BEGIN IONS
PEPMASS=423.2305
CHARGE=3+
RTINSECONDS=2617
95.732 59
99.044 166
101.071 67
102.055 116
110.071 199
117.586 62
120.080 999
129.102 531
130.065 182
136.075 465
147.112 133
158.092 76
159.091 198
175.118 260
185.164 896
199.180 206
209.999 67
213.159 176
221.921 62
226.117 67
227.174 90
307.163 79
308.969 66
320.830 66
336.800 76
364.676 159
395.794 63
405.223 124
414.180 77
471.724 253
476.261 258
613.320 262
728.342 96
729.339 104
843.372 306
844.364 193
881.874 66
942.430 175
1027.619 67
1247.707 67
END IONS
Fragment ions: [(175.12, "y1"), (405.22, "y3"), (476.26, "y4"), (613.32, "y5"), (307.16, "y5^2+"), (728.34, "y6"), (364.68, "y6^2+"), (843.37, "y7"), (471.72, "y8^2+"), (213.16, "b2"), (158.09, "y1-NH3"), (185.16, "a2"), (199.18, "LL-CO internal"), (227.17, "LL internal"), (110.07, "imm(H)")]
First choice: VLLVDDHAMVR (0.99)
Modified residues: none
Calculated mass: 1266.6754 Da
Cleavages seen: 8 of 10
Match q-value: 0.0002
Neutral mass: 1266.670 Da

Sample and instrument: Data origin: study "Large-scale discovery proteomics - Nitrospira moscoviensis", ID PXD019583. organism=Nitrospira moscoviensis. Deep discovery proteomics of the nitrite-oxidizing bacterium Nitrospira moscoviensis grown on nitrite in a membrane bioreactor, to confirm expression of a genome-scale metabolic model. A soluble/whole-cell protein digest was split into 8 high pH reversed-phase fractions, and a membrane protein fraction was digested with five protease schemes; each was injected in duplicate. The enzyme used for digestion was trypsin. Spectra from Q Exactive.